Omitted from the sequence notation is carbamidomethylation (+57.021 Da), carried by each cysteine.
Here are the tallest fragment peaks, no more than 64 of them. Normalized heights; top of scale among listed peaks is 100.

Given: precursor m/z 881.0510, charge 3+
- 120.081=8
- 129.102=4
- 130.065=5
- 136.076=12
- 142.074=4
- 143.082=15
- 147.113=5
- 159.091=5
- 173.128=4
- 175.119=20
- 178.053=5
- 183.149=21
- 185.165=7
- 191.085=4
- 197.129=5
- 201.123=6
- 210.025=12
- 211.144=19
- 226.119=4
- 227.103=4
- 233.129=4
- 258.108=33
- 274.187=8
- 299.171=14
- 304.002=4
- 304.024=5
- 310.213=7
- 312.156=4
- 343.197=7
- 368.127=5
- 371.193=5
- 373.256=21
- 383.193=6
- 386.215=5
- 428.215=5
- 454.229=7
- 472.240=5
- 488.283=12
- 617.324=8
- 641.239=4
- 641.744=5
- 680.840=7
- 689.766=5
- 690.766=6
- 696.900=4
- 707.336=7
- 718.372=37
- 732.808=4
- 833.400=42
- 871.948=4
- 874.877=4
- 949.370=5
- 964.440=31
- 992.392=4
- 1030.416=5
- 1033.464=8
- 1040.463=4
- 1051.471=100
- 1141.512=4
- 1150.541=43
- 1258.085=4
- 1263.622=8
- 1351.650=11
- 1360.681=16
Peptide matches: {"AADLTLGPEACEPLVSMDTEDVVR with an iron(III) ion in place of three protons (+52.911 Da); the site is not settled": 0.90}
Protein's organism: Homo sapiens
Peaks accounted for:
143.082 → b2+
175.119 → y1+
183.149 → int. PL-CO
211.144 → int. PL
227.103 → int. EP
258.108 → b3+
274.187 → y2+
310.213 → int. PLV
343.197 → a4+
371.193 → b4+
373.256 → y3+
454.229 → b5-H2O+
472.240 → b5+
488.283 → y4+
617.324 → y5+
680.840 → y12++
718.372 → y6+
833.400 → y7+
964.440 → y8+
992.392 → b10+
1033.464 → y9-H2O+
1051.471 → y9+
1150.541 → y10+
1263.622 → y11+
1360.681 → y12+

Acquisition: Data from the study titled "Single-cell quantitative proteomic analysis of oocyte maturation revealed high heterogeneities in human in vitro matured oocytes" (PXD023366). Organism: Homo sapiens. Conditions of this sample: material: oocyte (single cell); time: metaphase II; treatment: in vitro maturation. Peptides were generated by digestion with trypsin. Instrument = Q Exactive HF; fragmentation = HCD.